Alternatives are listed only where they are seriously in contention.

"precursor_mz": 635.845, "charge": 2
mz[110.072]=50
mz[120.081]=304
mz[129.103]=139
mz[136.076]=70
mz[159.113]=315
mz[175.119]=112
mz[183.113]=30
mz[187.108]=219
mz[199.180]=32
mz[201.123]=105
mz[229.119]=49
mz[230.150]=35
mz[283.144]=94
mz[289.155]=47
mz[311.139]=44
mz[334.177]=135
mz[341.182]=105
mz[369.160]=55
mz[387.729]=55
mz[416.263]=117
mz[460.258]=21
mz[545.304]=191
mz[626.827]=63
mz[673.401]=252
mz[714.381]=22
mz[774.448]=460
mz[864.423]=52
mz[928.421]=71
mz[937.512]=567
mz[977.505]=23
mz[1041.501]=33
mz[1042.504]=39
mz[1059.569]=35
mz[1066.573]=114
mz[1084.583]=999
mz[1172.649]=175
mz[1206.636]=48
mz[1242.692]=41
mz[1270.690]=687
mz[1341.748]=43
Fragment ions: 175.119 y1 +R, 416.263 y4 +GIA, 545.304 y5 +E, 673.401 y6 +K, 774.448 y7 +T, 387.729 y7²⁺, 937.512 y8 +Y, 1084.583 y9 +F, 187.108 b2 +SV, 334.177 b3 +F, 460.258 y8-H2O²⁺, 1066.573 y9-H2O, 159.113 a2, 1270.690 prec, 230.150 internal TK, 283.144 internal FY-CO, 311.139 internal FY, 120.081 imm F, 136.076 imm Y
Possible sequences:
  SVFYTKEGIAR	0.99
Modified residues: none | Elemental formula: C58H91N15O17 | Monoisotopic mass: 1269.6717 Da | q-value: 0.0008 | Source protein: Neogenin (NEO1, Q92859) | Residues: 474-484 | Residues whose order the peaks leave open: S1-V2, G8-A10

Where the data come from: Sample from Homo sapiens. Conditions of this sample: extract: MHC class I immunoprecipitated peptides. The spectra come from peptides that were not subjected to protease digestion. Data were collected on orbitrap.